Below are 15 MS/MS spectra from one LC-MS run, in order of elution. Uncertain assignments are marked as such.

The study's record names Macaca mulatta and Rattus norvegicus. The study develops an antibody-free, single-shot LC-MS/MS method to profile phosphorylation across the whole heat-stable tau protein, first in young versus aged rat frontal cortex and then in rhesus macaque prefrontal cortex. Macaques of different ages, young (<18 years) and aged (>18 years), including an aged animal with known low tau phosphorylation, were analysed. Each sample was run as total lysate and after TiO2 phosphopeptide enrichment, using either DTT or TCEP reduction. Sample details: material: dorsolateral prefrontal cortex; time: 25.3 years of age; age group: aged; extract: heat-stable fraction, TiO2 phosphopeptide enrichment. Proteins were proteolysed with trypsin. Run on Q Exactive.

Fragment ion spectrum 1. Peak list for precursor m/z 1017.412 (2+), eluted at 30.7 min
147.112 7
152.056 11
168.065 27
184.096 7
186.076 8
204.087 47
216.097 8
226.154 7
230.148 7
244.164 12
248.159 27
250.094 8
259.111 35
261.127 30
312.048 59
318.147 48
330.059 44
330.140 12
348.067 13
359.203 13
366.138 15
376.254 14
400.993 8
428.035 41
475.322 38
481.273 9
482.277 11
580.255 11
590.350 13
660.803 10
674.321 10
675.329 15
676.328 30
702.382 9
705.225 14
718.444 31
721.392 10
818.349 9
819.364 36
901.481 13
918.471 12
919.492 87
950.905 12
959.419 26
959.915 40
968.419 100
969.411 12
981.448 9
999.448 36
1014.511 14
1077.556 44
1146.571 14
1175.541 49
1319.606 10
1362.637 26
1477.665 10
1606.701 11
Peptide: NSQEDSEDS(ph)EDKDVKTK
ID confidence: high
Also possible: NSQEDS(ph)EDSEDKDVKTK - very low
Positional isomers that this scan does not fully resolve.
Share of listed intensity explained: 23%
Cleavages seen: 7 of 16
Order not shown by the fragments: N1-Q3, E4-D11
Peak assignments for the first candidate: 147.11 = y1, 230.15 = y2-H2O, 248.16 = y2, 330.14 = b3, 376.25 = y3, 475.32 = y4, 590.35 = y5, 718.44 = y6, 968.42 = p-H3PO4(2+), 1362.64 = y12-H3PO4, 1477.67 = y13-H3PO4, 1606.70 = y14-H3PO4

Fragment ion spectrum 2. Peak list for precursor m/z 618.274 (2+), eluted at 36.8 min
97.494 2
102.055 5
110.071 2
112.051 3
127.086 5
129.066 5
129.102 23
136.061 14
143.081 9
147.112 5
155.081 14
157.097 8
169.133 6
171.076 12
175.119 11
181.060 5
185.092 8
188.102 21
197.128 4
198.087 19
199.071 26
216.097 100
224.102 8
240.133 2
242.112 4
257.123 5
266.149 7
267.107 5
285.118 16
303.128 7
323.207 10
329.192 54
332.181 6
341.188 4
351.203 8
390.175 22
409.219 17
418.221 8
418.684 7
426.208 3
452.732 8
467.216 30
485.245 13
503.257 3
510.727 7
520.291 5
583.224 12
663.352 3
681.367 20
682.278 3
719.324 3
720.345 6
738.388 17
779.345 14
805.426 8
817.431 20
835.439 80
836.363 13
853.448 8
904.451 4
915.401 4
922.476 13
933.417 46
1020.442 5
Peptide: NTSPGPVSS(ph)PGR
ID confidence: moderate
Also possible: NTSPGPVS(ph)SPGR - very low
Positional isomers that this scan does not fully resolve.
From protein: Proline rich 36 (PRR36, F7AVI8)
Peak assignments for the first candidate: 127.09 = internal PG-CO, 155.08 = internal PG, 157.10 = internal SP-CO, 169.13 = internal PV-CO, 175.12 = y1, 185.09 = internal SP, 188.10 = a2, 197.13 = internal PV, 198.09 = b2-H2O, 199.07 = b2-NH3, 216.10 = b2, 224.10 = internal SPG-H2O, 242.11 = internal SPG, 285.12 = b3-H2O, 303.13 = b3, 329.19 = y3, 341.19 = y7-H3PO4(2+), 351.20 = internal PGPV, 390.18 = y7(2+), 418.22 = y9-H3PO4(2+), 418.68 = y8(2+), 467.22 = y9(2+), 485.25 = y5-H3PO4, 510.73 = y10(2+), 583.22 = y5, 681.37 = y7-H3PO4, 738.39 = y8-H3PO4, 779.35 = y7, 835.44 = y9-H3PO4, 836.36 = y8, 915.40 = y9-H2O, 922.48 = y10-H3PO4, 933.42 = y9, 1020.44 = y10

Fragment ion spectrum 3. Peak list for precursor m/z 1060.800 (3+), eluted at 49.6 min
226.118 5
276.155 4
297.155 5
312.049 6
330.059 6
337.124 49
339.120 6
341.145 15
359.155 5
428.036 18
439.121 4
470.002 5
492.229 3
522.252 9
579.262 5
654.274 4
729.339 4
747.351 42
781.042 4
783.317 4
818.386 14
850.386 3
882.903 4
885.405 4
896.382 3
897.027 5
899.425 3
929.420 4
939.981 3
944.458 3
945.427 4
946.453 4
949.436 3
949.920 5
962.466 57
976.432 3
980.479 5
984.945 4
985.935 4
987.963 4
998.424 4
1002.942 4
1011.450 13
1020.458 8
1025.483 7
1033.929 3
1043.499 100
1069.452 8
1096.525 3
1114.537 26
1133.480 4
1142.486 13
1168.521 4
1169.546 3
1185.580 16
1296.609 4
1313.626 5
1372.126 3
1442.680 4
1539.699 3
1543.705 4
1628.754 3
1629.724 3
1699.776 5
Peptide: AGET(ph)PSEEKKGEGDAATEQAAPQAPASSEEK
ID confidence: moderate
Also possible: AGETPS(ph)EEKKGEGDAATEQAAPQAPASSEEK - very low
Positional isomers that this scan does not fully resolve.
Peak assignments for the first candidate: 226.12 = internal PQ, 276.16 = y2, 297.16 = internal APQ, 341.15 = b4-H3PO4, 359.16 = internal TEQ, 439.12 = b4, 492.23 = y4, 522.25 = y10(2+), 579.26 = y5, 654.27 = b7-H3PO4, 729.34 = y7-H2O, 747.35 = y7, 783.32 = b8-H3PO4, 818.39 = y8, 885.41 = b18-H3PO4(2+), 929.42 = y19(2+), 946.45 = y9, 949.44 = b19-H3PO4(2+), 984.95 = b20-H3PO4(2+), 998.42 = b19(2+), 1020.46 = b21-H3PO4(2+), 1025.48 = y10-H2O, 1033.93 = b20(2+), 1043.50 = y10, 1069.45 = b21(2+), 1096.53 = b11-H3PO4, 1114.54 = y11, 1168.52 = b24-H3PO4(2+), 1185.58 = y12, 1296.61 = y13-NH3, 1313.63 = y13, 1442.68 = y14, 1539.70 = b16-H3PO4, 1543.71 = y15

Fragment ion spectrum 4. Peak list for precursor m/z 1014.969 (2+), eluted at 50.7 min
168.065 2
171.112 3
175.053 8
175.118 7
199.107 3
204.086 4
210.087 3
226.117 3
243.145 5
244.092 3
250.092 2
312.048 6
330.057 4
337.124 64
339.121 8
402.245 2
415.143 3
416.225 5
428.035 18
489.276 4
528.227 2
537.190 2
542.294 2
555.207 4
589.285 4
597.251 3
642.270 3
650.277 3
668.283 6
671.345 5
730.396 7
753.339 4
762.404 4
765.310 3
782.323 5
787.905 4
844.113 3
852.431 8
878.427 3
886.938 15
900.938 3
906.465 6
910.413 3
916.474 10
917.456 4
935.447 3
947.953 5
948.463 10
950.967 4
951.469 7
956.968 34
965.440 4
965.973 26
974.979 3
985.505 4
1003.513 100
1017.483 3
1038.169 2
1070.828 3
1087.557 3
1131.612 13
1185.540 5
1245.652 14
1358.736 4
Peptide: ASS(ph)EDTLNKPGSTTASGVAR
ID confidence: high
Also possible: AS(ph)SEDTLNKPGSTTASGVAR - very low
Positional isomers that this scan does not fully resolve.
Share of listed intensity explained: 44%
Cleavages seen: 12 of 19
From protein: Sperm antigen with calponin homology and coiled-coil domains 1 (SPECC1, F6YFS0)
Order not shown by the fragments: A1-S3, G11-S12, T13-A15, G17-A19
Peak assignments for the first candidate: 171.11 = internal VA, 175.12 = y1, 243.15 = internal NK, 402.25 = y4, 489.28 = y5, 730.40 = y15(2+), 762.40 = y8, 787.91 = y16(2+), 852.43 = y17(2+), 886.94 = y18-H3PO4(2+), 906.47 = y10, 965.97 = p-H3PO4(2+), 985.51 = y11-H2O, 1003.51 = y11, 1131.61 = y12, 1245.65 = y13, 1358.74 = y14

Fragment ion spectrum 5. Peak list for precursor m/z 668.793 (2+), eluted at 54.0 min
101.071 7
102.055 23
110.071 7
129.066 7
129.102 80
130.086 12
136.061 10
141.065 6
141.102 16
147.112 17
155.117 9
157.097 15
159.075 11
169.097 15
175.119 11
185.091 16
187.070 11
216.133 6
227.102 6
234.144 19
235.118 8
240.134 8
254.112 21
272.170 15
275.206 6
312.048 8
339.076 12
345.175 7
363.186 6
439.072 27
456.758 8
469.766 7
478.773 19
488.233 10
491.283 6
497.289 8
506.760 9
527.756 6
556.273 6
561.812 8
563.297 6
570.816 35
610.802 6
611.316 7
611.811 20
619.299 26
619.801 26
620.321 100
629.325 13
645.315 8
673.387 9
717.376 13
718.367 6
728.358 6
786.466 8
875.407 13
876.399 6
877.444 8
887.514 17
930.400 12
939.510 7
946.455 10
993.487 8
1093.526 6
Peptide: SPS(ph)TIS(ph)LKESK
ID confidence: high
Also possible: none
Share of listed intensity explained: 33%
Cleavages seen: 5 of 10
Order not shown by the fragments: S1-P2, S3-L7
Peak assignments: 102.06 = imm E, 129.10 = y1-H2O, 130.09 = y1-NH3, 147.11 = y1, 157.10 = a2, 185.09 = b2, 216.13 = y2-H2O, 234.14 = y2, 254.11 = b3-H3PO4, 345.18 = y3-H2O, 363.19 = y3, 491.28 = y4, 527.76 = y9-H3PO4(2+), 619.80 = p-H3PO4(2+), 673.39 = y6-H3PO4, 786.47 = y7-H3PO4, 887.51 = y8-H3PO4

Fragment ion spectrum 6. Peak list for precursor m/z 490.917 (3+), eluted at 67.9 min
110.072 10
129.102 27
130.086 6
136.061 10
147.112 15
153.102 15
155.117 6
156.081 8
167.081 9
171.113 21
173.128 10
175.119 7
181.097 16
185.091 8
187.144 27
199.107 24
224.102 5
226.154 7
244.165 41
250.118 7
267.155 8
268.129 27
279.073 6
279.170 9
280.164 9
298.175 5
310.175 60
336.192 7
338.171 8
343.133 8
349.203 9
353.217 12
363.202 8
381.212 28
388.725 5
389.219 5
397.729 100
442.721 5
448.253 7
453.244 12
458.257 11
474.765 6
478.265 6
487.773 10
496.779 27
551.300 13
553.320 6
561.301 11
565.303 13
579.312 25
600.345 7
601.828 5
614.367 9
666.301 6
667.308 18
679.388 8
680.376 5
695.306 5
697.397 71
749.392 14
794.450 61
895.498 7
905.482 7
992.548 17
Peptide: T(ph)PSLPTPPAREPK
ID confidence: high
Also possible: TPS(ph)LPTPPAREPK - very low
Positional isomers that this scan does not fully resolve.
Share of listed intensity explained: 66%
Cleavages seen: 9 of 12
From protein: Microtubule-associated protein tau (MAPT, P57786)
Order not shown by the fragments: T1-P2, A9-E11
Peak assignments for the first candidate: 129.10 = y1-H2O, 130.09 = y1-NH3, 147.11 = y1, 167.08 = internal PS-H2O, 171.11 = internal PT-CO, 181.10 = b2-H3PO4, 185.09 = internal PS, 199.11 = internal PT, 226.15 = y2-H2O, 244.17 = y2, 268.13 = b3-H3PO4, 279.07 = b2, 280.16 = internal PSL-H2O, 298.18 = internal PSL, 349.20 = y6(2+), 381.21 = b4-H3PO4, 388.73 = y7-H2O(2+), 389.22 = y7-NH3(2+), 397.73 = y7(2+), 448.25 = y8(2+), 458.26 = p-H3PO4(3+), 478.27 = b5-H3PO4, 487.77 = y9-H2O(2+), 496.78 = y9(2+), 553.32 = y10(2+), 565.30 = b11-H3PO4(2+), 579.31 = b6-H3PO4, 600.35 = y5, 679.39 = y6-H2O, 680.38 = y6-NH3, 697.40 = y6, 794.45 = y7, 895.50 = y8, 992.55 = y9

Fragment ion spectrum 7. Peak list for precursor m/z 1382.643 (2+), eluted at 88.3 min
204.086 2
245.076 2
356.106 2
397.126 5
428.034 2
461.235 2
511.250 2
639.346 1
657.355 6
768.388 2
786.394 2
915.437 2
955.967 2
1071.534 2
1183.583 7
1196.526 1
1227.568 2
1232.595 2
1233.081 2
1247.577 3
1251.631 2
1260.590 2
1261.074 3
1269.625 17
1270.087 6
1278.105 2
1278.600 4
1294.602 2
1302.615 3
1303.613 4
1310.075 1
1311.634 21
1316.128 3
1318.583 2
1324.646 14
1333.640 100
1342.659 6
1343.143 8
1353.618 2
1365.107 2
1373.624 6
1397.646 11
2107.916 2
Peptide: GQDVVQEWRETS(ph)PTREEPVGEQK
ID confidence: high
Also possible: none
Share of listed intensity explained: 63%
Cleavages seen: 8 of 22
Order not shown by the fragments: G1-D3, V4-E10, T11-S12, P13-T14, P18-V19, G20-K23
Peak assignments: 461.24 = y4, 511.25 = internal PVGEQ, 639.35 = y6-H2O, 657.36 = y6, 768.39 = y7-H2O, 786.39 = y7, 915.44 = y8, 955.97 = y16-H3PO4(2+), 1071.53 = y9, 1183.58 = y20-H3PO4(2+), 1227.57 = b10, 1232.60 = y20(2+), 1251.63 = y11-H2O, 1260.59 = b22-H3PO4(2+), 1269.63 = y11, 1333.64 = p-H3PO4(2+), 1373.62 = p-H2O(2+), 1397.65 = b12-H3PO4, 2107.92 = b17

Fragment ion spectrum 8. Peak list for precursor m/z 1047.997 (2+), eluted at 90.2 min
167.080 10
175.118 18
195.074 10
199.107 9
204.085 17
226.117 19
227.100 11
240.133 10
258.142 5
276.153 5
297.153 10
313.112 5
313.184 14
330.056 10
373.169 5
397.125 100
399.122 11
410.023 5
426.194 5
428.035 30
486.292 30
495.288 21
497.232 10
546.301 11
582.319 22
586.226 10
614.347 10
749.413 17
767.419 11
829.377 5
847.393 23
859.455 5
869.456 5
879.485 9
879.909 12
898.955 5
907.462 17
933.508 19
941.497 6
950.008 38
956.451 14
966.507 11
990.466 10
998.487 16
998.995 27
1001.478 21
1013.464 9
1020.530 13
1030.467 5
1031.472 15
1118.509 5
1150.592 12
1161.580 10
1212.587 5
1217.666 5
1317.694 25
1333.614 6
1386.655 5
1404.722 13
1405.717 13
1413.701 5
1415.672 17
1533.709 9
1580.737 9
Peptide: LS(ph)PSKSPSLSPSPPS(ph)PLEK
ID confidence: low
Also possible: LSPS(ph)KSPSLSPSPPS(ph)PLEK - very low; LSPSKS(ph)PSLSPSPPS(ph)PLEK - very low
Positional isomers that this scan does not fully resolve.
Peak assignments for the first candidate: 258.14 = y2-H2O, 276.15 = y2, 313.18 = internal PSK, 486.29 = y4, 495.29 = b5-H3PO4, 582.32 = b6-H3PO4, 749.41 = y7-H3PO4, 829.38 = y7-H2O, 847.39 = y7, 879.49 = b9-H3PO4, 898.96 = y17-H2O(2+), 933.51 = y9-H3PO4, 966.51 = b10-H3PO4, 999.00 = p-H3PO4(2+), 1013.46 = y9-H2O, 1020.53 = y10-H3PO4, 1031.47 = y9, 1118.51 = y10, 1150.59 = b12-H3PO4, 1317.69 = y13-H3PO4, 1404.72 = y14-H3PO4, 1405.72 = y14-H3PO4 iso1, 1415.67 = y13

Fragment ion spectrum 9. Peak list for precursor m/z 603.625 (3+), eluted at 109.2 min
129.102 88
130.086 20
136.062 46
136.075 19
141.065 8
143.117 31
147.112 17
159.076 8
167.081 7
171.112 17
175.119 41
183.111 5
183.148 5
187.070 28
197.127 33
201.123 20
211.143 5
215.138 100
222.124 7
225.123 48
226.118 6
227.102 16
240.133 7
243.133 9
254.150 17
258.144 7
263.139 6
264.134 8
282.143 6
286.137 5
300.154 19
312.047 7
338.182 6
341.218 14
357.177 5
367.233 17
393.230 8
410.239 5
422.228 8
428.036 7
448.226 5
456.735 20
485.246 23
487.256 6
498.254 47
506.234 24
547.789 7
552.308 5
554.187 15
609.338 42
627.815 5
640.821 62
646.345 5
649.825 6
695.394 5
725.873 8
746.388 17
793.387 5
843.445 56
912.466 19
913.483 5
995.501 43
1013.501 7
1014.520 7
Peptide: ELGLGEVTS(ph)PHGTLYR
ID confidence: very high
Also possible: none
Share of listed intensity explained: 38%
Cleavages seen: 8 of 15
Order not shown by the fragments: E1-L2, L4-S9, T13-L14
Peak assignments: 136.08 = imm Y, 175.12 = y1, 215.14 = a2, 225.12 = b2-H2O, 243.13 = b2, 282.14 = b3-H2O, 286.14 = internal GEV, 300.15 = b3, 338.18 = y2, 341.22 = internal LGLG, 357.18 = internal GLGE, 422.23 = y7(2+), 456.74 = y8-H3PO4(2+), 552.31 = y4, 609.34 = y5, 649.83 = y12-H3PO4(2+), 746.39 = y6, 843.45 = y7, 912.47 = y8-H3PO4, 1013.50 = y9-H3PO4

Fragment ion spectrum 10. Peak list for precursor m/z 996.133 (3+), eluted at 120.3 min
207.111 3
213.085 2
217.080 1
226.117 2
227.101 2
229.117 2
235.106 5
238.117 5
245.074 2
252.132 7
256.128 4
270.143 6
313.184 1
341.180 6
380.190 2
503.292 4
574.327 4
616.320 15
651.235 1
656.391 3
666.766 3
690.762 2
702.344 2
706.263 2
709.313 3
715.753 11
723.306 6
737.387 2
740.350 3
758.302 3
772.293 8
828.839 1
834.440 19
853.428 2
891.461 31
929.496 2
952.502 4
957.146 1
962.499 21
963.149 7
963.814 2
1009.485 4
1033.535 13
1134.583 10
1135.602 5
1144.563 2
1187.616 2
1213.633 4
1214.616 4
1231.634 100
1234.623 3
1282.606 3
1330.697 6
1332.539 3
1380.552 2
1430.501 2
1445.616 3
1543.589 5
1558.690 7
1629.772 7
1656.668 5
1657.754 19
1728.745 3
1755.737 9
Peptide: YAAS(ph)DSEPERDELLVPTAAGPYATVQR
ID confidence: low
Also possible: YAASDS(ph)EPERDELLVPTAAGPYATVQR - low
Positional isomers that this scan does not fully resolve.
Peak assignments for the first candidate: 207.11 = a2, 217.08 = internal SE, 226.12 = internal AGP, 227.10 = internal EP, 235.11 = b2, 245.07 = internal DE, 252.13 = internal PTA-H2O, 270.14 = internal PTA, 341.18 = internal PTAA, 503.29 = y4, 574.33 = y5, 616.32 = y12(2+), 651.24 = b11(2+), 666.77 = b12-H3PO4(2+), 706.26 = b7-H3PO4, 715.75 = b12(2+), 723.31 = b13-H3PO4(2+), 737.39 = y6, 740.35 = internal PERDEL, 772.29 = b13(2+), 828.84 = b14(2+), 834.44 = y7, 891.46 = y8, 962.50 = y9, 1033.54 = y10, 1134.58 = y11, 1213.63 = y12-H2O, 1214.62 = y12-NH3, 1231.63 = y12, 1330.70 = y13, 1430.50 = b12, 1445.62 = b13-H3PO4, 1543.59 = b13, 1558.69 = b14-H3PO4, 1656.67 = b14, 1657.75 = b15-H3PO4, 1755.74 = b15

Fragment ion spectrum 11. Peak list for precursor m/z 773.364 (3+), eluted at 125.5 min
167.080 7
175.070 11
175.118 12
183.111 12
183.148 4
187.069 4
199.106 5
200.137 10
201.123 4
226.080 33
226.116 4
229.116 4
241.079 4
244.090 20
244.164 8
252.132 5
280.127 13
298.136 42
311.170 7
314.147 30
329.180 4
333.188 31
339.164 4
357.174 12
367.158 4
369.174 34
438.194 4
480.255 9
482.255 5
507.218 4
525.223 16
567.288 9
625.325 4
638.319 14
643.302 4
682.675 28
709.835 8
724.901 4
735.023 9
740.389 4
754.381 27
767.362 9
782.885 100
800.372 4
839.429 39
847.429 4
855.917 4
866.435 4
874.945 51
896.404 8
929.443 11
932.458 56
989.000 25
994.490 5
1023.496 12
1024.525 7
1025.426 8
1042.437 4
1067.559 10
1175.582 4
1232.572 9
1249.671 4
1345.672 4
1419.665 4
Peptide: SSS(ph)LDALGPTRKEEEASFWK
ID confidence: high
Also possible: none
Share of listed intensity explained: 52%
Cleavages seen: 13 of 19
Order not shown by the fragments: P9-E13, W19-K20
Peak assignments: 175.07 = b2, 187.07 = internal DA, 199.11 = internal PT, 201.12 = internal LD-CO, 229.12 = internal LD, 244.09 = b3-H3PO4, 333.19 = y2, 357.17 = b4-H3PO4, 480.26 = y3, 567.29 = y4, 638.32 = y5, 754.38 = y12(2+), 767.36 = y6, 782.89 = y13(2+), 839.43 = y14(2+), 866.44 = y15-NH3(2+), 874.95 = y15(2+), 896.40 = y7, 932.46 = y16(2+), 989.00 = y17(2+), 1023.50 = y18-H3PO4(2+)

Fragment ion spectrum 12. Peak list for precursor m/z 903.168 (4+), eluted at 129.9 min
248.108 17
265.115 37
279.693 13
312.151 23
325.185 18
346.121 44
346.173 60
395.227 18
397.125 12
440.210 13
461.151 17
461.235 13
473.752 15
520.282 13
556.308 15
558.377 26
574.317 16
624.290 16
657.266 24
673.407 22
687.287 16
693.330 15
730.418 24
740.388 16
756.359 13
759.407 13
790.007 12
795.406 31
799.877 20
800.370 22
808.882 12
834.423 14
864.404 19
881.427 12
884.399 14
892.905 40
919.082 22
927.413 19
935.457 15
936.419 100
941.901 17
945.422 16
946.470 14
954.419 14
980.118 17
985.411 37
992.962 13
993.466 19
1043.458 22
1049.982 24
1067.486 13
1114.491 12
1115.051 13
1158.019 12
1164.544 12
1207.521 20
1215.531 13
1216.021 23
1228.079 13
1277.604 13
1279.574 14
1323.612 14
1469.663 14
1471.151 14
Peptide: YTVPLPSPVQDSENLSGESGS(ph)FYEGTDDKVRR
ID confidence: high
Also possible: YTVPLPSPVQDSENLSGES(ph)GSFYEGTDDKVRR - very low
Positional isomers that this scan does not fully resolve.
Share of listed intensity explained: 55%
Cleavages seen: 9 of 31
Order not shown by the fragments: Y1-T2, V3-P4, P6-L15, G17-S21, F22-E24, G25-D27, K29-R32
Peak assignments for the first candidate: 265.12 = b2, 279.69 = y4(2+), 325.19 = internal PVQ, 346.17 = b3-H2O, 395.23 = internal PLPS, 440.21 = internal PVQD, 461.24 = b4, 473.75 = y8(2+), 556.31 = b5-H2O, 558.38 = y4, 574.32 = b5, 624.29 = internal PSPVQD, 657.27 = y17(3+), 673.41 = y5, 693.33 = y11(2+), 740.39 = b7-H2O, 756.36 = y13-H3PO4(2+), 799.88 = y14-H3PO4(2+), 864.40 = y15-H3PO4(2+), 892.91 = y16-H3PO4(2+), 936.42 = y17-H3PO4(2+), 941.90 = y16(2+), 985.41 = y17(2+), 992.96 = y18-H3PO4(2+), 993.47 = y18-H3PO4(2+) iso1, 1049.98 = y19-H3PO4(2+), 1114.49 = y20-H3PO4(2+), 1158.02 = y21-H3PO4(2+), 1215.53 = y22-H3PO4(2+), 1279.57 = y23-H3PO4(2+), 1469.66 = y27-H3PO4(2+)

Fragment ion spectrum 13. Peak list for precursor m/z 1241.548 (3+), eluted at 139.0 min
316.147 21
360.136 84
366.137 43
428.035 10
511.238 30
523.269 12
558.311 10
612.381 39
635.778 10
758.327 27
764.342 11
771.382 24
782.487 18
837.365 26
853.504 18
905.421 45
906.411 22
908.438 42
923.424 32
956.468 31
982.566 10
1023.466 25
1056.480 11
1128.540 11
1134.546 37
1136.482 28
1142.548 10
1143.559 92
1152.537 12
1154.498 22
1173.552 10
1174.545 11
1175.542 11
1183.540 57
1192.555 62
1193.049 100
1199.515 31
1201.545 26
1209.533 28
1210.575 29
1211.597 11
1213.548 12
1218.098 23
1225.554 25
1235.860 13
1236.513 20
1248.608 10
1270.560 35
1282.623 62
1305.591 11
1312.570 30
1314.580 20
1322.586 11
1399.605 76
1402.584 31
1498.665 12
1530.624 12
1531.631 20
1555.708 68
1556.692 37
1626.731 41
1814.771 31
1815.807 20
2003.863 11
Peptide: EPGSGAARQS(ph)PVAMETASTGMAGVSSAMDHTFSTTSK
ID confidence: moderate
Also possible: EPGS(ph)GAARQSPVAMETASTGMAGVSSAMDHTFSTTSK - very low
Positional isomers that this scan does not fully resolve.
From protein: Reticulon (RTN1, I2CY00)
Peak assignments for the first candidate: 523.27 = y5, 635.78 = b13-H2O(2+), 771.38 = y7, 837.37 = b9-NH3, 908.44 = y8, 923.42 = b10-H3PO4, 1023.47 = y9, 1136.48 = y10-H2O, 1154.50 = y10, 1199.52 = b12-H2O, 1225.55 = y11, 1235.86 = p-NH3(3+), 1270.56 = b13-H2O, 1312.57 = y12, 1399.61 = y13, 1402.58 = b14-NH3, 1498.67 = y14, 1530.62 = b15-H2O, 1531.63 = b15-NH3, 1555.71 = y15, 1626.73 = y16, 1814.77 = y18

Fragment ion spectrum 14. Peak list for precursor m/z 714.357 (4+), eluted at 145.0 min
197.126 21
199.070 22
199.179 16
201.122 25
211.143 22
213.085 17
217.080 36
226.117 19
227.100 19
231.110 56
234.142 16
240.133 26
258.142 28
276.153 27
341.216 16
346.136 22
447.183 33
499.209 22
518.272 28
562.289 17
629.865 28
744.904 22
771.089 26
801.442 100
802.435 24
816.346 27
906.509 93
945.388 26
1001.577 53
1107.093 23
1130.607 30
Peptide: DTFT(ph)PSGQEPILTEKELELKLEEK
ID confidence: moderate
Also possible: DTFTPS(ph)GQEPILTEKELELKLEEK - very low; DT(ph)FTPSGQEPILTEKELELKLEEK - very low
Positional isomers that this scan does not fully resolve.
Peak assignments for the first candidate: 199.07 = b2-H2O, 211.14 = internal PI, 217.08 = b2, 227.10 = internal EP, 258.14 = y2-H2O, 276.15 = y2, 346.14 = b3-H2O, 447.18 = b4-H3PO4, 499.21 = internal PSGQE, 518.27 = y4, 629.87 = y10(2+), 744.90 = y12(2+), 801.44 = y13(2+), 816.35 = b8-H3PO4, 906.51 = y15(2+), 945.39 = b9-H3PO4, 1001.58 = y8, 1107.09 = y19(2+), 1130.61 = y9

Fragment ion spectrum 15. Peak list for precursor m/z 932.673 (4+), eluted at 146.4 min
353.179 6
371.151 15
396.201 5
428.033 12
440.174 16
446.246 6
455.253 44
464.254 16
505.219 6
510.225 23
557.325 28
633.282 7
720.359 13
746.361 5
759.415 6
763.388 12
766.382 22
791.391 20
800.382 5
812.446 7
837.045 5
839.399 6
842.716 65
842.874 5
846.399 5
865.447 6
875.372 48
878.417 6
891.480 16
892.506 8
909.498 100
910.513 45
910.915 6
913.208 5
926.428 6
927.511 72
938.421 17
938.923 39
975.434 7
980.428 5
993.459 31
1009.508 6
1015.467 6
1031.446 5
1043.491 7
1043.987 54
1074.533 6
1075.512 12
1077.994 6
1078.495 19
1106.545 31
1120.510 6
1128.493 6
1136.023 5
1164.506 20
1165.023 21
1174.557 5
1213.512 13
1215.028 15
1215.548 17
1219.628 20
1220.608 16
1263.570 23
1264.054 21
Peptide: GHDLSPLASDILTNTSGSM(ox)DEGDDY(ph)LPATTPALEK
ID confidence: low
Also possible: GHDLSPLASDILTNTS(ph)GSM(ox)DEGDDYLPATTPALEK - very low; GHDLSPLASDILTNTSGS(ph)M(ox)DEGDDYLPATTPALEK - very low; GHDLSPLASDILTNT(ph)SGSM(ox)DEGDDYLPATTPALEK - very low
Positional isomers that this scan does not fully resolve.
Peak assignments for the first candidate: 396.20 = b8(2+), 455.25 = y9-H2O(2+), 464.25 = y9(2+), 510.23 = b5, 557.33 = y5, 720.36 = b7, 759.42 = y7, 791.39 = b8, 812.45 = y8-H2O, 878.42 = b9, 909.50 = y9-H2O, 927.51 = y9, 975.43 = b10-H2O, 993.46 = b10, 1106.55 = b11, 1219.63 = b12